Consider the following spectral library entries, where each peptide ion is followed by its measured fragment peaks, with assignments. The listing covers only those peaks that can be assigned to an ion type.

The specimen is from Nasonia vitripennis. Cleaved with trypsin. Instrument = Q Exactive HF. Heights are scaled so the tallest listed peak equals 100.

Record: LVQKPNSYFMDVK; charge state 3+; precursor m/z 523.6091
185.165 <100> a2
129.102 <74> y1-H2O
1100.504 <60> y9
246.181 <42> y2
147.112 <33> y1
120.081 <33> imm F
136.076 <30> imm Y
213.159 <21> b2
639.315 <18> y5
130.086 <15> y1-NH3
670.316 <12> y11-NH3^2
492.249 <10> y4
669.828 <9> y11-H2O^2
394.143 <8> int FMD
802.385 <7> y6
889.407 <7> y7
614.806 <7> y10^2
361.206 <4> y3
550.754 <3> y9^2
1003.453 <3> y8
Certainty: very strong